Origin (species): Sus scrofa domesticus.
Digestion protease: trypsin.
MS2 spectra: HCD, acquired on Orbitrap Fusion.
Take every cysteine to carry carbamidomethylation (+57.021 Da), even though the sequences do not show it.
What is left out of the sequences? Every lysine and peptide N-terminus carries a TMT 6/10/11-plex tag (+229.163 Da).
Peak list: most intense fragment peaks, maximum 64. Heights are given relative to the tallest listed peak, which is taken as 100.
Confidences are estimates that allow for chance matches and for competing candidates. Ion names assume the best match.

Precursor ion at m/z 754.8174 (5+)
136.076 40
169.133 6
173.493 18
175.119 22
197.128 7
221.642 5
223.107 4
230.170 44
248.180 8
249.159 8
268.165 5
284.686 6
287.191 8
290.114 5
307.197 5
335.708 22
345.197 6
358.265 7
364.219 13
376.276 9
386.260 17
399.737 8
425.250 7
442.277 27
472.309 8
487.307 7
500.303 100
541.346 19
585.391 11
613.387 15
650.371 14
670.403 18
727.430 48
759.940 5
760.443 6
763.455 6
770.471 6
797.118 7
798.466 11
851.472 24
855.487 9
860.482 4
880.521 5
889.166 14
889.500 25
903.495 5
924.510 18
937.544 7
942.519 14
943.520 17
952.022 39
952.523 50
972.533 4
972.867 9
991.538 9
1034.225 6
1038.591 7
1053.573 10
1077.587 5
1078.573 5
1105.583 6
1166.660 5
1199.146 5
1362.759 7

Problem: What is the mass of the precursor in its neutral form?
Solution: Taking the proton mass 1.00728 off the m/z and then multiplying by 5 gives 3769.051 Da.

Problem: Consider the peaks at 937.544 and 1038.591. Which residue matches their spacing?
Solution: Observed 101.047, residue mass 101.048, matched to threonine (T).

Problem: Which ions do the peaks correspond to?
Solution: y1 175.12, y4 442.28, y4++ 221.64, y5 541.35, y8 880.52, y9 937.54, y10 1038.59, y14++ 759.94, y17++ 903.50, y18++ 952.02, y20+++ 797.12, y21+++ 851.47, y22+++ 889.17, y23+++ 943.52, y24+++ 972.53, y25+++ 991.54, b1 287.19, b2 386.26, b3 500.30, b4 613.39, b5 670.40, b6 727.43, b7 798.47, b8 855.49, b9 942.52, b10 1105.58, b26+++ 1034.23, y4-NH3 425.25, b9-H2O 924.51, b17-NH3++ 1053.57, a2 358.27, a3 472.31, a4 585.39, a7 770.47, a10 1077.59, int VP-CO 169.13, int VP 197.13, int GPI 268.17, int EK 487.31, int YEK 650.37, int IYEK 763.46, imm Y 136.08, cleaved tag 230.17, y14++ isotope 760.44, y22+++ isotope 889.50, y18++ isotope 952.52, y24+++ isotope 972.87

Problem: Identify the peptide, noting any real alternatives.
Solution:
- GVNIGGAGSYIYEKPSAERPQVTGPIEVPVAR | high, 99%

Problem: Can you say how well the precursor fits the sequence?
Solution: The deviation from the calculated m/z of 754.8186 is -1.7 ppm.